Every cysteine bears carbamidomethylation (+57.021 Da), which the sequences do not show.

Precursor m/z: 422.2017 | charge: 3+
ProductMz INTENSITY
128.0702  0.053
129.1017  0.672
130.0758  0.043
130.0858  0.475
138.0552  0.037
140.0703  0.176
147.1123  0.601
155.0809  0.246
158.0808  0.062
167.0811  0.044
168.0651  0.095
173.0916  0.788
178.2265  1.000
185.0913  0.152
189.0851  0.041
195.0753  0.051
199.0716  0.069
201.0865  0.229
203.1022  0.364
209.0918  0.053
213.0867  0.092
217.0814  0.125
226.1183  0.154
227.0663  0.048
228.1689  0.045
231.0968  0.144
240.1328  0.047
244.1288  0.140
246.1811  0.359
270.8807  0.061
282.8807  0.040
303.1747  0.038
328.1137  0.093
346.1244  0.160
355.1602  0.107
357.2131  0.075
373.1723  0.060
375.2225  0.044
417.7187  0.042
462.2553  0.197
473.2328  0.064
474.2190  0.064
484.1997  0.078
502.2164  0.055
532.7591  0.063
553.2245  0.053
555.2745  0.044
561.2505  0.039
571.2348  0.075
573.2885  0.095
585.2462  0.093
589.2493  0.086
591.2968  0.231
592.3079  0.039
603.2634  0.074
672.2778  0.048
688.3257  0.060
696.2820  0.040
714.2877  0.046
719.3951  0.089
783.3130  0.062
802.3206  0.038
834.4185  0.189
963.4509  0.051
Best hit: AETEDKESEVK
Estimated probability: 0.99
Molecular formula: C51H85N13O24
Monoisotopic mass: 1263.5830 Da
Mass error: +0.2 ppm
Explained intensity: 52%
Residues the ladder does not order: A1-E2, T3-E4
Fragment assignments: y1 at 147.1123, y2 at 246.1811, y3 at 375.2225, y4 at 462.2553, y5 at 591.2968, y6 at 719.3951, y7 at 834.4185, y9²⁺ at 532.7591, b2 at 201.0865, y1-H2O at 129.1017, y1-NH3 at 130.0858, y2-H2O at 228.1689, y3-H2O at 357.2131, y5-H2O at 573.2885, y8-H2O²⁺ at 473.2328, a2 at 173.0916, internal-TED-H2O at 328.1137, internal-TED at 346.1244, internal-EDK-H2O at 355.1602, internal-EDK at 373.1723, internal-TEDK at 474.2190, internal-EDKE at 502.2164

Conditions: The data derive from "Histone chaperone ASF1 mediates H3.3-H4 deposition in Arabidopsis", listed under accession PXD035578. Biological source: Arabidopsis thaliana. Conditions of this sample: strain: Col-0; method: IP-MS, 140 min gradient, Orbitrap. Enzymatic digestion was performed using trypsin. MS2 fragmentation method: HCD.